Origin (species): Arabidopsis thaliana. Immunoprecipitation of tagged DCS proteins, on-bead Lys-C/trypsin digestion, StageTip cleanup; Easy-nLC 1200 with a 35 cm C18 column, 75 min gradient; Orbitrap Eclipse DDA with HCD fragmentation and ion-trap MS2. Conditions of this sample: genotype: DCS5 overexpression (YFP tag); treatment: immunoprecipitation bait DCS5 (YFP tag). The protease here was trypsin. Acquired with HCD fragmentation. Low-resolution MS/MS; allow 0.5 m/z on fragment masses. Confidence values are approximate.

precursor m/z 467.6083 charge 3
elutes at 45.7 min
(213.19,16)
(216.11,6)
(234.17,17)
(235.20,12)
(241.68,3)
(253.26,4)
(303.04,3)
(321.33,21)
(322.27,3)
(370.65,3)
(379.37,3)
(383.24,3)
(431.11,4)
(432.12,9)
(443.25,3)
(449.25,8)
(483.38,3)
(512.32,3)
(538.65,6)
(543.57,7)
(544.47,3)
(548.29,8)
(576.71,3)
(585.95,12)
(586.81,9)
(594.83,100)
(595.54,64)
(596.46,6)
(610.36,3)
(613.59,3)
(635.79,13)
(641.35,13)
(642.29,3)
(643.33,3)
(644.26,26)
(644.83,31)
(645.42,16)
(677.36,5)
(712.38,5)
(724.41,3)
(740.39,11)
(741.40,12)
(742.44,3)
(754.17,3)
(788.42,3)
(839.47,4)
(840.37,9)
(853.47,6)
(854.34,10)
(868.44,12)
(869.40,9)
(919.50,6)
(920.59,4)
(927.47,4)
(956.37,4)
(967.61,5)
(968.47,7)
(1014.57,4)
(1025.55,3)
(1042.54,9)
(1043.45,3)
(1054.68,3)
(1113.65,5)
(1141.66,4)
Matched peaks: y2 +SK at 234.17 | y3 +S at 321.33 | y4 +Q at 449.25 | y5 +V at 548.29 | y6 +E at 677.36 | y8 +LE at 919.50 | y10++ +LR at 594.83 | y11++ +V at 644.83 | b2 +LV at 213.19 | b4++ +LR at 241.68 | b5 +L at 595.54 | b6 +E at 724.41 | b7 +E at 853.47 | y2-H2O at 216.11 | y7-H2O at 788.42 | y10-H2O++ at 585.95 | b5 isotope at 596.46
Sequences that fit:
* LVLRLEEVQSSK 0.99
Mods: none | Formula: C61H109N17O20 | Calculated monoisotopic mass: 1399.8035 Da | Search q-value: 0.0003 | Neutral mass: 1399.803 Da | Order not shown by the fragments: L3-R4, S11-K12